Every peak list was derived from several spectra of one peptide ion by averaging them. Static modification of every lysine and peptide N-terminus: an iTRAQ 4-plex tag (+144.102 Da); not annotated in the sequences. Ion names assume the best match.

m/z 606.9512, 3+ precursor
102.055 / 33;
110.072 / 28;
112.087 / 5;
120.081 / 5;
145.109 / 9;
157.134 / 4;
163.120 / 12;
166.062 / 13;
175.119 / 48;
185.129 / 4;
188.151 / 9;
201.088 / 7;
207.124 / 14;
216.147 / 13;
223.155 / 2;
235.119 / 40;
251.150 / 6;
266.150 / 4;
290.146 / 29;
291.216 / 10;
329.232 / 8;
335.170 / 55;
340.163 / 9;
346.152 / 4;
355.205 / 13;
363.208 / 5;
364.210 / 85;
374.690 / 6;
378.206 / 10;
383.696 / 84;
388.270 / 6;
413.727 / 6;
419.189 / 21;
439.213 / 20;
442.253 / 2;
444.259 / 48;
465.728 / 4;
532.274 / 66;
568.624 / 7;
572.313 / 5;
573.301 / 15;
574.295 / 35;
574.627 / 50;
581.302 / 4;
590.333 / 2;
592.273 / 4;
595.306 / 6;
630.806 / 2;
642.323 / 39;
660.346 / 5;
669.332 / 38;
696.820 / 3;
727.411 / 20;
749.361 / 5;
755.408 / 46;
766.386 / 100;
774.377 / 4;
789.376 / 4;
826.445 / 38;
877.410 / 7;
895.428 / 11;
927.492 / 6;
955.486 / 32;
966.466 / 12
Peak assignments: 102.055: imm. E, 110.072: imm. H, 112.087: imm. R-NH3, 145.109: tag ion, 157.134: internal LA-CO, 175.119: y1, 185.129: internal LA, 188.151: a1, 201.088: internal AE, 207.124: internal PH-CO, 216.147: b1, 223.155: internal HL-CO, 235.119: internal PH, 251.150: internal HL, 290.146: y2, 329.232: b2, 335.170: y5²⁺, 374.690: y6-H2O²⁺, 383.696: y6²⁺, 419.189: y3, 439.213: y7-H2O²⁺, 444.259: b3, 532.274: y4, 573.301: b4, 574.295: precursor-H3PO4³⁺, 574.627: precursor-H3PO4³⁺ M+1, 592.273: internal PHLED, 595.306: b10-H3PO4²⁺, 642.323: b5-H3PO4, 669.332: y5, 696.820: y12-H3PO4²⁺, 749.361: y6-NH3, 755.408: b6-H3PO4, 766.386: y6, 826.445: b7-H3PO4, 877.410: y7-H2O, 895.428: y7, 955.486: b8-H3PO4, 966.466: y8
Top hit: ALDES[Phospho]LAEPHLEDR, probability 99%
Intensity explained: 80%
Cleavages seen: 12 of 13

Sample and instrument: Species: Mus musculus. Spectra were acquired by HCD fragmentation.